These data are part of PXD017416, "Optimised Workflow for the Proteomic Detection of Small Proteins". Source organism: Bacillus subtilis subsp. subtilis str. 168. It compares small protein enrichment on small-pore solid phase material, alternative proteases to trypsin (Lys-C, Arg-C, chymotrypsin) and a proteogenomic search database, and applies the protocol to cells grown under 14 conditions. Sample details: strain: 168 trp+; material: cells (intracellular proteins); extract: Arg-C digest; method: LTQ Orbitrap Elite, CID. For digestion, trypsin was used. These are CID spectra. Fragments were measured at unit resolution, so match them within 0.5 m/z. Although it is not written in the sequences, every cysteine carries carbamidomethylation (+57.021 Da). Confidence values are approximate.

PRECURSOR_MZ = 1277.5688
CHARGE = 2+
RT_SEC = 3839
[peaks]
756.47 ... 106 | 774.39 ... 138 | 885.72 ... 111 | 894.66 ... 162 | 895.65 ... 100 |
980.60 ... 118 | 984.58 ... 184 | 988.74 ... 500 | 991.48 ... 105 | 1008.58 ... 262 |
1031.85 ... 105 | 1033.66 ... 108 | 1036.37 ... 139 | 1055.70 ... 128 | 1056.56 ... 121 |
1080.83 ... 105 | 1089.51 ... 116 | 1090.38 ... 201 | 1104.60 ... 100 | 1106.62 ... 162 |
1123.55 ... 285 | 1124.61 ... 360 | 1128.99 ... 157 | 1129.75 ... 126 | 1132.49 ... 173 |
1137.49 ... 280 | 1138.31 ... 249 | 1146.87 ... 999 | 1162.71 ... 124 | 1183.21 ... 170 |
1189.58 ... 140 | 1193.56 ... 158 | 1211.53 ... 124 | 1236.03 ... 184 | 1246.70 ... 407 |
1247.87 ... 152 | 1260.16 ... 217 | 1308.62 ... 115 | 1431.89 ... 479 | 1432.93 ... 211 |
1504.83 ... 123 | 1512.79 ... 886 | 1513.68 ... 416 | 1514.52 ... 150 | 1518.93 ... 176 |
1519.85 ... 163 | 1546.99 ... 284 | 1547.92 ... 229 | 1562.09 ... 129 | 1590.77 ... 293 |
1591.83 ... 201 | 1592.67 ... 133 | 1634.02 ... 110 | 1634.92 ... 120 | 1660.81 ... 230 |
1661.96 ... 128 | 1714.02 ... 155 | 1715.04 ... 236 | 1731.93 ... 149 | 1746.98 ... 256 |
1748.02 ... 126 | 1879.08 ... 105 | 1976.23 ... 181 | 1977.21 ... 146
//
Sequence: SFNDDPFANDGKPIDISDDDLPF
Estimated probability: 99%
PTMs: none; Calculated mass: 2553.1183 Da; Share of listed intensity explained: 53%; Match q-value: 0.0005; Taxon: Bacillus subtilis; Termini: one end was not made by the enzyme; Residues the ladder does not order: S1-D5, G11-K12, P13-I14, S17-L21, P22-F23
Identified fragments:
- b8, 894.66
- b8 iso1, 895.65
- a9, 980.60
- y18++, 988.74
- b9-NH3, 991.48
- b9, 1008.58
- y9, 1036.37
- b10-NH3, 1106.62
- b10, 1123.55
- b21++, 1146.87
- b11-H2O, 1162.71
- y11, 1246.70
- y11 iso1, 1247.87
- b12, 1308.62
- y13, 1431.89
- y13 iso1, 1432.93
- b14, 1518.93
- b14 iso1, 1519.85
- y14, 1546.99
- y14 iso1, 1547.92
- b15, 1634.02
- b15 iso1, 1634.92
- y15, 1660.81
- y15 iso1, 1661.96
- y16-H2O, 1714.02
- y16-NH3, 1715.04
- y16, 1731.93
- b16, 1746.98
- b16 iso1, 1748.02
- y17, 1879.08
- y18, 1976.23
- y18 iso1, 1977.21